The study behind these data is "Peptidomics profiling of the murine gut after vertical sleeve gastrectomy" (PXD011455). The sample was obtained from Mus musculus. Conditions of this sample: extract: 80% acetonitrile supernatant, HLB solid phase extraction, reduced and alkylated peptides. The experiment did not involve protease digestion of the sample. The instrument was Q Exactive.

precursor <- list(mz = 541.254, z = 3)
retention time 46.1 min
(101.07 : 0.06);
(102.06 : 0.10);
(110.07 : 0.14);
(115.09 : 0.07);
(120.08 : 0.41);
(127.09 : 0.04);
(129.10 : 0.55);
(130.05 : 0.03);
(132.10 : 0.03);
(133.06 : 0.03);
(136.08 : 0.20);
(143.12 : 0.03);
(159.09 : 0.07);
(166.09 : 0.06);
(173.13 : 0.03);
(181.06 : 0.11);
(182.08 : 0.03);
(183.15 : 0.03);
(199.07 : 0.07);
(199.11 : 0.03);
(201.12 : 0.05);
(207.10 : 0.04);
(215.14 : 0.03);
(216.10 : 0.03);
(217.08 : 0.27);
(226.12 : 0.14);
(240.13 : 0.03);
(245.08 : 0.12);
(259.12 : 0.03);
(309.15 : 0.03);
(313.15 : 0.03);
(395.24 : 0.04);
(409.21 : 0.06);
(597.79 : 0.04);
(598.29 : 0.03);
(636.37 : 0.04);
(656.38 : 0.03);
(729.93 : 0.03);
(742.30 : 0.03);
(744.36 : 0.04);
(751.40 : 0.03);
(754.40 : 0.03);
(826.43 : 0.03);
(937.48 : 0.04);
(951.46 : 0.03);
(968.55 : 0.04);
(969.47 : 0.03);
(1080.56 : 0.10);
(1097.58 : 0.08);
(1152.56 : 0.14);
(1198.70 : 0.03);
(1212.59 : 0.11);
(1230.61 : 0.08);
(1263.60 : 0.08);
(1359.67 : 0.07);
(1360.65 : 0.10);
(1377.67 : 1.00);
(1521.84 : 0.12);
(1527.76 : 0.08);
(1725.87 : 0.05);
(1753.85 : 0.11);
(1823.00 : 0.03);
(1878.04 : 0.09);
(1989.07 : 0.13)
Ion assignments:
101.07: imm Q
102.06: imm E
120.08: imm F
159.09: imm W
166.09: y1+
216.10: int(QS)
217.08: a2+
226.12: int(PQ)
245.08: b2+
313.15: int(PQS)
409.21: y3+
636.37: y5+
751.40: y6+
937.48: y7+
1152.56: y9+
1263.60: y10-NH3+
1359.67: y11-H2O+
1360.65: y11-NH3+
1377.67: y11+
Proposed peptides:
* DEPQSQWDKVKDF, very strong, 99%
Mods: none
Monoisotopic mass: 1620.7420 Da
Cleavages seen: 7 of 12
From protein: Apolipoprotein A-I (Apoa1, Q00623)
Position in protein: 25-37
Residues whose order the peaks leave open: D1-E2, P3-Q4, S5-Q6, K9-V10, K11-D12